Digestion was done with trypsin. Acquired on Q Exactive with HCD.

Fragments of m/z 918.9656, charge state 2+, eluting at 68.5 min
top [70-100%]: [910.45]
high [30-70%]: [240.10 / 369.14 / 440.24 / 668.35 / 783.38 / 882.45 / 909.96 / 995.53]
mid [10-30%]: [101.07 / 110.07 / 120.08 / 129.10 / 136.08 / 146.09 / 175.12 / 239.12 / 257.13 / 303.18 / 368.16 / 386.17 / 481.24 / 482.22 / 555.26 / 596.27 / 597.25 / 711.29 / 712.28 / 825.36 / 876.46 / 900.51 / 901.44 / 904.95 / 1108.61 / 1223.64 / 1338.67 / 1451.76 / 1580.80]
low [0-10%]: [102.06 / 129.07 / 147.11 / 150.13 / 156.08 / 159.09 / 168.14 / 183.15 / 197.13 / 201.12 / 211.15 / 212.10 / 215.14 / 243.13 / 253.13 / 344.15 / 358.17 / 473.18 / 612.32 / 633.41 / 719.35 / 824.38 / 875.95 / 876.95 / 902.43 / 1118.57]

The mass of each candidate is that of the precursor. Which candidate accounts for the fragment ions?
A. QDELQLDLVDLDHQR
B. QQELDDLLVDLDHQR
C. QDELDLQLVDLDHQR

B; QQELDDLLVDLDHQR.

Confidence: firm
Peak assignments:
  101.07 a1
  102.06 E immonium
  110.07 H immonium
  175.12 y1
  215.14 internal-EL-CO
  239.12 b2-H2O
  240.10 b2-NH3
  243.13 internal-EL
  257.13 b2
  303.18 y2
  344.15 internal-LDD
  358.17 internal-ELD
  368.16 b3-H2O
  369.14 b3-NH3
  386.17 b3
  440.24 y3
  481.24 b4-H2O
  482.22 b4-NH3
  555.26 y4
  596.27 b5-H2O
  597.25 b5-NH3
  612.32 y10²⁺
  668.35 y5
  711.29 b6-H2O
  712.28 b6-NH3
  783.38 y6
  824.38 b7-H2O
  825.36 b7-NH3
  882.45 y7
  909.96 p-H2O²⁺
  910.45 p-NH3²⁺
  995.53 y8
  1108.61 y9
  1223.64 y10
  1338.67 y11
  1451.76 y12
  1580.80 y13